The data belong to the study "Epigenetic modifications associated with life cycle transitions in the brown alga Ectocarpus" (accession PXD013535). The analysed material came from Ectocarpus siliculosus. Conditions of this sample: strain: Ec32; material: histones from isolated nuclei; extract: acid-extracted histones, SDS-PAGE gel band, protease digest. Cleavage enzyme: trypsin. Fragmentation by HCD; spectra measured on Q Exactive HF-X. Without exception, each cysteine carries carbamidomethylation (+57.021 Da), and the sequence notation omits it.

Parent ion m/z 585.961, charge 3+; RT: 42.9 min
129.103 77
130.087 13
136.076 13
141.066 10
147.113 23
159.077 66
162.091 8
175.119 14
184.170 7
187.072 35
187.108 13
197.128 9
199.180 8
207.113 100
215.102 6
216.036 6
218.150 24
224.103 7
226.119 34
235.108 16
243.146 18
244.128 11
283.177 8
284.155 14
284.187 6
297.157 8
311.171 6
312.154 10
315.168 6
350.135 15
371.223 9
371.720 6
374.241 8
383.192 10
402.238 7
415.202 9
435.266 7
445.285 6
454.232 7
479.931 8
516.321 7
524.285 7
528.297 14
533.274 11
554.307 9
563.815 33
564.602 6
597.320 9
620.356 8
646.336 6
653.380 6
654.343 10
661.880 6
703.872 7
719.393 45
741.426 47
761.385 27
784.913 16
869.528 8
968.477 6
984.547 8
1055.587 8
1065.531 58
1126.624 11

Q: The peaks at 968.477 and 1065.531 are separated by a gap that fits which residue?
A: That is a gap of 97.054, so it matches proline (P) (residue mass 97.053).

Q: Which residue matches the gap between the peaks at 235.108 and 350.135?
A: The observed gap, 115.027, agrees with the residue mass of aspartate (D), 115.027.

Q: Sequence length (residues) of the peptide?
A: A total of 15 residues.

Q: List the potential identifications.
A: SFDVNKPGEEVEHLR [almost certain]

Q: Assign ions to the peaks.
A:
| m/z | ion |
|---|---|
| 175.119 | y1 |
| 554.307 | y4 |
| 653.380 | y5 |
| 968.477 | y8 |
| 1065.531 | y9 |
| 533.274 | y9²⁺ |
| 597.320 | y10²⁺ |
| 654.343 | y11²⁺ |
| 703.872 | y12²⁺ |
| 761.385 | y13²⁺ |
| 235.108 | b2 |
| 350.135 | b3 |
| 383.192 | y6-NH3²⁺ |
| 207.113 | a2 |
| 283.177 | internal KPG |

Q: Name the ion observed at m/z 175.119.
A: It is y1 at m/z 175.119: the last residue (R), charge 1+.

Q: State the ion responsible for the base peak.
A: At m/z 207.113 the ion is a2, which denotes the first 2 residues (SF), charge 1+, minus CO.

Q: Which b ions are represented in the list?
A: b2 and b3.

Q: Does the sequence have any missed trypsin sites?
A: No.